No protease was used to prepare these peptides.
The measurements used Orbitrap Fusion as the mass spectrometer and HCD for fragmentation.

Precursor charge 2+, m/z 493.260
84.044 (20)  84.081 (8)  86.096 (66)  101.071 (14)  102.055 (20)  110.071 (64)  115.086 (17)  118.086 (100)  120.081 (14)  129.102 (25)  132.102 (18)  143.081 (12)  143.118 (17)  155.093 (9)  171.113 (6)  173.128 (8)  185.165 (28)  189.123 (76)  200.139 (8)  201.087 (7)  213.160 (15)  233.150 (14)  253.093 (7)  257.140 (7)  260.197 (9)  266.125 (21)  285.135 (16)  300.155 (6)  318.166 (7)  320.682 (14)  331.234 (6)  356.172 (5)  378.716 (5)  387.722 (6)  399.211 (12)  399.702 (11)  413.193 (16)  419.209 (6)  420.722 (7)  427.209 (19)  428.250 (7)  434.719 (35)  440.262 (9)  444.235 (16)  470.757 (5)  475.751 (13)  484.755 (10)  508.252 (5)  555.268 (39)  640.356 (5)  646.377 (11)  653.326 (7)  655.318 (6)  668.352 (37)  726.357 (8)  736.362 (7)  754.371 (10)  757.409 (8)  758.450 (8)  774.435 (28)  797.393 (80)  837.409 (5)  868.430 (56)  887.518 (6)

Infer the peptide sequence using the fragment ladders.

For the precursor at m/z 493.260 in charge state 2+, the neutral mass is 984.505 Da.

y series from the C-terminal end, starting value H2O + H+ (19.018):
y1 118.086: +99.068 = V
y2 189.123: +71.037 = A
y3 318.166: +129.043 = E
Step from the final y ion to the whole peptide (MH+): 667.35 = a gap (residues unknown)

The b series goes from the N-terminus, and its starting value is a proton (1.007):
b2 143.081: +142.074 = perhaps A + A
b4 427.209: +284.128 = a gap consistent with F + H
b5 555.268: +128.059 = Q
b6 668.352: +113.084 = L/I
b7 797.393: +129.041 = E
b8 868.430: +71.037 = A
(MH+ - H2O) less the final b ion: 99.07 = V

Combined: [142.074][284.128]QLEAV. These steps give only the mass of each gap. L is written for L/I.

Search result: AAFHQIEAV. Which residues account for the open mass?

142.074 = AA (calculated 142.074)
284.128 = FH (calculated 284.127)
Calculated mass 984.503 Da; observed 984.505 Da.

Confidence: very high, 99%
Peak assignments: immonium E-18 at 84.044 | immonium L/I at 86.096 | immonium Q at 101.071 | immonium E at 102.055 | immonium H at 110.071 | a2 at 115.086 | y1 at 118.086 | immonium F at 120.081 | b2 at 143.081 | y2-18 at 171.113 | y2 at 189.123 | int EA at 201.087 | int FH-28 at 257.140 | int HQ at 266.125 | int FH at 285.135 | y3-18 at 300.155 | y3 at 318.166 | int AFH at 356.172 | a4 at 399.211 | int FHQ at 413.193 | b4 at 427.209 | b8(2+) at 434.719 | int HQIE at 508.252 | b5 at 555.268 | a6 at 640.356 | b6 at 668.352 | b7 at 797.393 | b8 at 868.430